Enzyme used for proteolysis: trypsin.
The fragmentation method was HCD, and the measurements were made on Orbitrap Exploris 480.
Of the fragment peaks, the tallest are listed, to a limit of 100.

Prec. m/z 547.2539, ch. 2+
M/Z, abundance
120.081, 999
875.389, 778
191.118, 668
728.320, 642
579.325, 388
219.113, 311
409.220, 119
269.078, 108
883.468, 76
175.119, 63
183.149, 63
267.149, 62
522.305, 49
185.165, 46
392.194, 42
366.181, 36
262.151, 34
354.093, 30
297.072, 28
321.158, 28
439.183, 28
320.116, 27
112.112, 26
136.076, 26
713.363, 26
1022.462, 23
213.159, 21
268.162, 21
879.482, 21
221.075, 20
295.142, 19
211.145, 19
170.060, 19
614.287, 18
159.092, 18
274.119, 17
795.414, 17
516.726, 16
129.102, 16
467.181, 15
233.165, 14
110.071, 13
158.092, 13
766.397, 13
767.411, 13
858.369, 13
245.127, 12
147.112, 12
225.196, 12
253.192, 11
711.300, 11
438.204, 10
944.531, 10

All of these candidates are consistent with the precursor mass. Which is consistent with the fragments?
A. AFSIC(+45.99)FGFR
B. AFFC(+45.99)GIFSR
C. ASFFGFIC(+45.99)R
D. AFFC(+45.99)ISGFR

B; AFFC(+45.99)GIFSR.

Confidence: secure
Marked peaks: 120.08 (immonium F), 875.39 (y7), 191.12 (a2), 728.32 (y6), 579.33 (y5), 219.11 (b2), 409.22 (y3), 269.08 (internal FC(+45.99)-CO), 175.12 (y1), 267.15 (internal FF-CO), 522.31 (y4), 392.19 (y3-NH3), 366.18 (b3), 262.15 (y2), 354.09 (internal FC(+45.99)G), 297.07 (internal FC(+45.99)), 1022.46 (y8), 295.14 (internal FF), 467.18 (internal FC(+45.99)GI), 158.09 (y1-NH3), 858.37 (y7-NH3), 245.13 (y2-NH3), 711.30 (y6-NH3), 438.20 (y7 2+)